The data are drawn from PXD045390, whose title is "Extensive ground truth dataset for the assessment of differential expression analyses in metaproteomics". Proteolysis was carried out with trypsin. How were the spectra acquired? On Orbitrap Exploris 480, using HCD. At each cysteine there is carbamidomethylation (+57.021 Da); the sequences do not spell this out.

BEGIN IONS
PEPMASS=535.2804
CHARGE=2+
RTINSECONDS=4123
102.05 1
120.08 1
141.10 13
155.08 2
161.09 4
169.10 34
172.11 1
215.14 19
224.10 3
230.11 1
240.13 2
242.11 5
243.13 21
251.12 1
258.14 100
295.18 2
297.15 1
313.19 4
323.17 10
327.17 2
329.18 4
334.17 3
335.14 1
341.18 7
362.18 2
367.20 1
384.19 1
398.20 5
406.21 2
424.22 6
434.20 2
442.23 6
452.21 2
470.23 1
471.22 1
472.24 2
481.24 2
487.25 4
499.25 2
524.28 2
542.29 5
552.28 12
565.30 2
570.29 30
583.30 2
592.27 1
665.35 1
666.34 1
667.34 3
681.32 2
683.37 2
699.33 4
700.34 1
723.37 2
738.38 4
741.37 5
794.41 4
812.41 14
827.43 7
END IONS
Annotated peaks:
mz,ion
258.14,y_3
169.10,internal AP
243.13,b_2
215.14,a_2
812.41,b_9
141.10,internal AP-CO
341.18,internal PGSV
827.43,y_10
442.23,internal PGSVT
741.37,b_8
242.11,internal PGS
161.09,y_2
794.41,b_9-H2O
487.25,y_6
329.18,y_4
224.10,internal PGS-H2O
240.13,y_3-H2O
155.08,internal PG
499.25,internal PGSVTG
583.30,b_6
327.17,internal TGAP
565.30,b_6-H2O
723.37,b_8-H2O
666.34,b_7-H2O
230.11,internal TGA
297.15,internal GAPA
102.05,Imm-E
Suggested sequence: IEPGSVTGAPAA
ID confidence: probable, 90%
Elemental formula: C46H76N12O17
Theoretical neutral mass: 1068.5451 Da
Intensity explained: 69%
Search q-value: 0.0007
Neutral mass: 1068.546 Da
Order taken from the database: I1-E2, P3-V6, T7-G8